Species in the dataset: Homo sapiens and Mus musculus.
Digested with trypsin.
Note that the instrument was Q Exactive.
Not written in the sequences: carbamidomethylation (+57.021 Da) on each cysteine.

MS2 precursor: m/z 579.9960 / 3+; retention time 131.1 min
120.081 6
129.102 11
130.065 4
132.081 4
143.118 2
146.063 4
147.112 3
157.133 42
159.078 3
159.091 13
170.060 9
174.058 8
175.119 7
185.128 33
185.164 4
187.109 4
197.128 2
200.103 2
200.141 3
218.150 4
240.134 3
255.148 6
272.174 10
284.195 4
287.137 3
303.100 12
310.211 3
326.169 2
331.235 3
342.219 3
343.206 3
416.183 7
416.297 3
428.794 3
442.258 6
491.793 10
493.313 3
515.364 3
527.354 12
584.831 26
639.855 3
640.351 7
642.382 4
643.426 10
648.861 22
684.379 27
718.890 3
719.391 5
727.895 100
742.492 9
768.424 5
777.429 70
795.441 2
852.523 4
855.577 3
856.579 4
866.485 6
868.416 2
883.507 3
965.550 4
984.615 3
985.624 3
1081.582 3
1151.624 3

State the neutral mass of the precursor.
1736.966 Da, where the mass equals 3 times (m/z − 1.00728).

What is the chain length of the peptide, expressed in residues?
The peptide is 16 residues long.

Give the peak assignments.
175.119,y1
272.174,y2
343.206,y3
342.219,y6^2+
883.507,y8
491.793,y9^2+
584.831,y10^2+
648.861,y11^2+
684.379,y12^2+
727.895,y13^2+
777.429,y14^2+
185.128,b2
284.195,b3
255.148,y2-NH3
795.441,y7-NH3
866.485,y8-NH3
965.550,y9-NH3
1151.624,y10-NH3
639.855,y11-H2O^2+
640.351,y11-NH3^2+
718.890,y13-H2O^2+
768.424,y14-H2O^2+
157.133,a2
187.109,internal-VS
200.103,internal-AQ
287.137,internal-SAQ
159.091,Imm-W

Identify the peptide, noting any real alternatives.
ALVSAQWVAEALRAPR (confidence 99%)
Likely also present: WLDLKDNPLDPVLAK [z=3] - y1 147.112, y2 218.150, y3 331.235, y5 527.354, y6 642.382, y8 852.523, y10 1081.582